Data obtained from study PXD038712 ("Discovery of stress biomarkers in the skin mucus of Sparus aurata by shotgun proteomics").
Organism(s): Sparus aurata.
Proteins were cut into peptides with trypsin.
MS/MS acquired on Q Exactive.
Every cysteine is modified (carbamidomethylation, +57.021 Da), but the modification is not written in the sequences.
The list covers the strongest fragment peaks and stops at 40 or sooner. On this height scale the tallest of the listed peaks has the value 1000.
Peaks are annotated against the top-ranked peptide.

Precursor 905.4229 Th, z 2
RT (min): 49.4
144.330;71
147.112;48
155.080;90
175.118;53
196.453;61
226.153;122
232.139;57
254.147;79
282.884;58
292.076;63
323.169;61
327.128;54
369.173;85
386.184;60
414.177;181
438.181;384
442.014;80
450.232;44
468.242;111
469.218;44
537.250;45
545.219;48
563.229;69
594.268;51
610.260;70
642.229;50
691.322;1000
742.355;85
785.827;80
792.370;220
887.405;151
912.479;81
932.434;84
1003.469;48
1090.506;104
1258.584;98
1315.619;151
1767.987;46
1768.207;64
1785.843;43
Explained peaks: 175.118 y1 +R, 232.139 y2 +G, 932.434 y8, 1003.469 y9 +A, 1090.506 y10 +S, 1258.584 y12 +PA, 1315.619 y13 +G, 742.355 y15^2+ +PA, 327.128 b4, 155.080 a2
Match: (pyro)-QAGSPAGPASADQTQEVGR - high, 90%
Modifications: cyclisation to pyroglutamate on the N-terminus
Formula: C73H116N24O30
Calculated monoisotopic mass: 1808.8289 Da
Error: +1.3 ppm
Matched intensity: 19%
Bonds covered: 8 of 18
Protein: Serine/threonine-protein kinase MRCK alpha (CDC42BPA, A0A671WHU1)
Species: Sparus aurata
Observed mass: 1808.831 Da
Stretches of unproven order: Q1-S4, P5-A6, P8-A9, D12-V17